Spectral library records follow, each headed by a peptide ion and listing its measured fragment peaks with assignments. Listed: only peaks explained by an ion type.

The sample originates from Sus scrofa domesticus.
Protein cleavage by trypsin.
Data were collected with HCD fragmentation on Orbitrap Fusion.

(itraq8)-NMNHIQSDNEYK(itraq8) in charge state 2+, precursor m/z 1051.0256
110.072 ; intensité 23 [imm(H)]
242.150 ; intensité 5 [int(IQ)]
391.257 ; intensité 8 [a1]
419.250 ; intensité 83 [b1]
451.314 ; intensité 50 [y1]
522.291 ; intensité 18 [a2]
550.289 ; intensité 24 [b2]
614.381 ; intensité 20 [y2]
636.344 ; intensité 8 [a3]
647.308 ; intensité 8 [b3-NH3]
664.335 ; intensité 77 [b3]
773.399 ; intensité 50 [a4]
784.372 ; intensité 17 [b4-NH3]
801.393 ; intensité 100 [b4]
857.469 ; intensité 20 [y4]
886.480 ; intensité 12 [a5]
897.445 ; intensité 7 [b5-NH3]
914.472 ; intensité 31 [b5]
1042.531 ; intensité 23 [b6]
1059.523 ; intensité 9 [y6]
1170.559 ; intensité 11 [y7-NH3]
1187.586 ; intensité 12 [y7]
1244.601 ; intensité 11 [b8]
Reliability: 99%

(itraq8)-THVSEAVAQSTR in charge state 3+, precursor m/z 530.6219
110.072 ; intensité 21 [imm(H)]
143.118 ; intensité 7 [int(AV-CO)]
158.093 ; intensité 10 [y1-NH3]
171.113 ; intensité 6 [int(AV)]
175.119 ; intensité 28 [y1]
187.109 ; intensité 5 [int(VS)]
189.088 ; intensité 8 [int(ST)]
200.103 ; intensité 9 [int(AQ)]
217.082 ; intensité 13 [int(SE)]
259.140 ; intensité 8 [y2-NH3]
263.156 ; intensité 29 [b2-H2O 2+]
272.161 ; intensité 96 [b2 2+]
276.170 ; intensité 6 [y2]
288.118 ; intensité 22 [int(SEA)]
321.695 ; intensité 20 [b3 2+]
346.173 ; intensité 12 [y3-NH3]
356.206 ; intensité 28 [b4-H2O 2+]
363.195 ; intensité 12 [y3]
365.211 ; intensité 29 [b4 2+]
387.188 ; intensité 10 [int(VSEA)]
406.256 ; intensité 86 [b1]
420.728 ; intensité 23 [b5-H2O 2+]
429.733 ; intensité 25 [b5 2+]
465.251 ; intensité 20 [b6 2+]
474.230 ; intensité 10 [y4-NH3]
491.258 ; intensité 16 [y4]
515.320 ; intensité 22 [a2]
525.304 ; intensité 19 [b2-H2O]
543.315 ; intensité 70 [b2]
545.262 ; intensité 7 [y5-NH3]
562.295 ; intensité 60 [y5]
642.385 ; intensité 7 [b3]
661.364 ; intensité 35 [y6]
732.401 ; intensité 49 [y7]
843.437 ; intensité 5 [y8-H2O]
861.443 ; intensité 29 [y8]
930.469 ; intensité 11 [y9-H2O]
931.461 ; intensité 8 [y9-NH3]
948.475 ; intensité 100 [y9]
1047.544 ; intensité 17 [y10]
Reliability: 99%

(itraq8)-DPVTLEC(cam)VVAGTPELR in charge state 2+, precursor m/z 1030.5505
169.134 ; intensité 3 [int(PV-CO)]
175.119 ; intensité 12 [y1]
197.128 ; intensité 2 [int(PV)]
227.102 ; intensité 3 [int(PE)]
288.203 ; intensité 11 [y2]
298.175 ; intensité 3 [int(PVT)]
340.187 ; intensité 2 [int(PEL)]
420.235 ; intensité 100 [b1]
497.279 ; intensité 3 [y4-NH3]
514.299 ; intensité 6 [y4]
517.286 ; intensité 3 [b2]
588.363 ; intensité 2 [a3]
616.358 ; intensité 6 [b3]
672.364 ; intensité 4 [y6]
699.389 ; intensité 2 [b4-H2O]
743.405 ; intensité 6 [y7]
842.482 ; intensité 4 [y8]
941.538 ; intensité 3 [y9]
959.521 ; intensité 2 [b6]
1101.565 ; intensité 6 [y10]
1230.620 ; intensité 5 [y11]
1343.704 ; intensité 4 [y12]
1444.752 ; intensité 5 [y13]
1623.843 ; intensité 2 [y15-NH3]
1640.868 ; intensité 22 [y15]
Reliability: 99%

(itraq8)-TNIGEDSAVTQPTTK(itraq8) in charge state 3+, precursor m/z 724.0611
171.114 ; intensité 10 [int(IG)]
183.113 ; intensité 7 [int(VT-H2O)]
187.072 ; intensité 11 [int(GE)]
201.124 ; intensité 9 [int(VT)]
230.114 ; intensité 14 [int(TQ)]
375.734 ; intensité 15 [y4 2+]
406.255 ; intensité 14 [b1]
451.313 ; intensité 42 [y1]
520.299 ; intensité 42 [b2]
552.361 ; intensité 30 [y2]
605.388 ; intensité 10 [a3]
633.384 ; intensité 51 [b3]
653.410 ; intensité 20 [y3]
690.405 ; intensité 24 [b4]
732.453 ; intensité 8 [y4-H2O]
750.462 ; intensité 100 [y4]
819.449 ; intensité 21 [b5]
861.496 ; intensité 11 [y5-NH3]
934.473 ; intensité 25 [b6]
979.567 ; intensité 8 [y6]
1003.495 ; intensité 23 [b7-H2O]
1021.507 ; intensité 21 [b7]
1064.548 ; intensité 10 [a8]
1074.532 ; intensité 13 [b8-H2O]
1092.542 ; intensité 45 [b8]
1191.613 ; intensité 10 [b9]
Reliability: 99%

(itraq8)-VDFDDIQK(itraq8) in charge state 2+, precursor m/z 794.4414
376.286 ; intensité 15 [a1]
404.276 ; intensité 77 [b1]
451.314 ; intensité 100 [y1]
519.302 ; intensité 76 [b2]
562.346 ; intensité 18 [y2-NH3]
579.374 ; intensité 15 [y2]
666.371 ; intensité 11 [b3]
692.460 ; intensité 20 [y3]
781.401 ; intensité 25 [b4]
807.491 ; intensité 14 [y4]
896.426 ; intensité 77 [b5]
1009.512 ; intensité 20 [b6]
1069.578 ; intensité 15 [y6]
1137.567 ; intensité 20 [b7]
1184.603 ; intensité 16 [y7]
Reliability: 99%

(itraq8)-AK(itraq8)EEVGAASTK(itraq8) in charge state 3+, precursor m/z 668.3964
376.245 ; intensité 56 [b1]
404.774 ; intensité 22 [b2 2+]
451.313 ; intensité 52 [y1]
469.295 ; intensité 36 [b3 2+]
533.817 ; intensité 100 [b4 2+]
552.360 ; intensité 26 [y2]
583.352 ; intensité 28 [b5 2+]
611.862 ; intensité 50 [b6 2+]
621.387 ; intensité 10 [y3-H2O]
639.394 ; intensité 37 [y3]
647.382 ; intensité 43 [b7 2+]
682.899 ; intensité 23 [b8 2+]
710.431 ; intensité 24 [y4]
717.409 ; intensité 16 [b9-H2O 2+]
726.413 ; intensité 8 [b9 2+]
781.466 ; intensité 12 [y5]
814.480 ; intensité 9 [y10 2+]
838.489 ; intensité 39 [y6]
920.534 ; intensité 19 [y7-NH3]
937.564 ; intensité 19 [y7]
1066.617 ; intensité 16 [b4]
Reliability: 99%